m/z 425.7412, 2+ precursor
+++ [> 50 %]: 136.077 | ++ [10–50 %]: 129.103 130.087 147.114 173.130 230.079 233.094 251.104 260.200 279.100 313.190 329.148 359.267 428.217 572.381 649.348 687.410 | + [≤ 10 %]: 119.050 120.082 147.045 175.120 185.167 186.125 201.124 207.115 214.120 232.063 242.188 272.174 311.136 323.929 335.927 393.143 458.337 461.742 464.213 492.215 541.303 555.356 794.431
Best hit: YDNVVLK, probability 99%
Mods: none; Formula: C39H63N9O12; Precursor error: +9.7 ppm; Protein: Docking protein 2 (DOK2, O60496); Organism: Homo sapiens; Measured neutral mass: 849.468 Da; Residues whose order the peaks leave open: none
Peak identities: 147.114 = y1+ | 260.200 = y2+ | 359.267 = y3+ | 458.337 = y4+ | 572.381 = y5+ | 687.410 = y6+ | 279.100 = b2+ | 393.143 = b3+ | 492.215 = b4+ | 129.103 = y1-H2O+ | 130.087 = y1-NH3+ | 242.188 = y2-H2O+ | 555.356 = y5-NH3+ | 251.104 = a2+ | 186.125 = int. NV-CO | 214.120 = int. NV | 230.079 = int. DN | 313.190 = int. NVV | 329.148 = int. DNV | 428.217 = int. DNVV | 136.077 = Imm-Y

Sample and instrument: Derived from Homo sapiens. Method used for fragmentation: HCD.